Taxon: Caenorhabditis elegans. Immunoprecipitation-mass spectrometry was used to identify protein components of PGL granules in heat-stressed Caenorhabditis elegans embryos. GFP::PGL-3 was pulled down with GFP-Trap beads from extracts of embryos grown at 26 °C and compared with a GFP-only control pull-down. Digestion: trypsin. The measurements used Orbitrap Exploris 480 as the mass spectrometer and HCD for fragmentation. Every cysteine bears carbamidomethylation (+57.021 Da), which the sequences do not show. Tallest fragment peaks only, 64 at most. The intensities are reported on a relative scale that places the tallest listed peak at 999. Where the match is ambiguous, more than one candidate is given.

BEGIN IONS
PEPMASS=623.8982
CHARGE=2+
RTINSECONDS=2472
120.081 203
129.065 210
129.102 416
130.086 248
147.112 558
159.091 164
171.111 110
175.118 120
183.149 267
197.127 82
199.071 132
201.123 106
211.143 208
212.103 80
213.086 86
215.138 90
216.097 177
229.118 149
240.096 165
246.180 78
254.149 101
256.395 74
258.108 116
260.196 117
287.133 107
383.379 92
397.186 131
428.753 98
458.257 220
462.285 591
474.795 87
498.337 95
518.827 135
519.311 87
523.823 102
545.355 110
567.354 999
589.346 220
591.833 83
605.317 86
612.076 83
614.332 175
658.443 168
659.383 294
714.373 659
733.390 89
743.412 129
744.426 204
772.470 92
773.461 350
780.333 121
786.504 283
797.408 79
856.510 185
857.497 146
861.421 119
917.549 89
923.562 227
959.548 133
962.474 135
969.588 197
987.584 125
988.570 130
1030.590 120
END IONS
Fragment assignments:
- 567.354: y10++
- 462.285: y8++
- 147.112: y1+
- 129.102: y1-H2O+
- 773.461: b7+
- 786.504: y7+
- 183.149: a2+
- 130.086: y1-NH3+
- 923.562: y8+
- 589.346: b5+
- 211.143: b2+
- 969.588: b9-H2O+
- 658.443: y6+
- 518.827: y9++
- 987.584: b9+
- 260.196: y2+
- 215.138: int LT
- 197.127: int LT-H2O
Candidate: IPLHQIALTIK (prob. 99%)
Mods: none | Chemical formula: C59H103N15O14 | Mass error: +0.8 ppm | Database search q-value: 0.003 | Protein: ATP-dependent RNA helicase A (rha-1, Q22307) | Protein's organism: Caenorhabditis elegans | Order not shown by the fragments: I6-A7, L8-T9